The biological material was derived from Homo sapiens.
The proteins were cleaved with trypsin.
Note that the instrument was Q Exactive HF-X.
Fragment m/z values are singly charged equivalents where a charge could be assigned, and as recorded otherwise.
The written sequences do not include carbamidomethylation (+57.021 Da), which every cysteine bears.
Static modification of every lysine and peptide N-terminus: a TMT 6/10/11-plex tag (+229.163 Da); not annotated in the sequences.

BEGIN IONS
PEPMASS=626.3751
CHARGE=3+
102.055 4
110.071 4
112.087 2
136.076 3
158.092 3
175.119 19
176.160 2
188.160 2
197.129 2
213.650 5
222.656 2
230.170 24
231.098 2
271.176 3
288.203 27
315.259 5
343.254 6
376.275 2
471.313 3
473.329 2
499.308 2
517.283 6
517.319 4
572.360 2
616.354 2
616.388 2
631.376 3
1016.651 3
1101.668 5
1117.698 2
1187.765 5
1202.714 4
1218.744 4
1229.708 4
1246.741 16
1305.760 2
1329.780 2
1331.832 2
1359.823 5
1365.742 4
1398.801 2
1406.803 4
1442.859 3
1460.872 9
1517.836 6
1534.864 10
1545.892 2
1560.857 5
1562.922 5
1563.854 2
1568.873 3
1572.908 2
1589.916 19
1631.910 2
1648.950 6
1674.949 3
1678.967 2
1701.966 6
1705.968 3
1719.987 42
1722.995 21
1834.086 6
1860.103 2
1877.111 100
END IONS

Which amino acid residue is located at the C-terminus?
Arginine, i.e. R.

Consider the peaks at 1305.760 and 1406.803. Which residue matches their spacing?
Observed difference: 101.043. Matching residue: threonine (T). Residue mass: 101.048.

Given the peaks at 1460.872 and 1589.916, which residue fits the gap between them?
Observed difference: 129.044. Matching residue: glutamate (E). Residue mass: 129.043.

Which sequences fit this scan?
#1 IQTSKTEITELR (99%)

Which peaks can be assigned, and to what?
- imm(E), 102.055
- imm(R-NH3), 112.087
- y1-NH3+, 158.092
- y1+, 175.119
- tag ion, 230.170
- y2-NH3+, 271.176
- y2+, 288.203
- a1+, 315.259
- b1+, 343.254
- b2+, 471.313
- b3+, 572.360
- y5+, 631.376
- b5+, 1016.651
- b6+, 1117.698
- a7+, 1218.744
- b7-NH3+, 1229.708
- b7+, 1246.741
- y9+, 1305.760
- a8+, 1331.832
- b8+, 1359.823
- y10+, 1406.803
- b9-H2O+, 1442.859
- b9+, 1460.872
- y11-NH3+, 1517.836
- y11+, 1534.864
- b10+, 1589.916
- precursor+, 1877.111

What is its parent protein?
Keratin, type I cytoskeletal 13 (KRT13, P13646), residues 314 to 325.

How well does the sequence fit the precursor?
The calculated m/z equals 626.3751; accordingly, the error equals 0.0 ppm.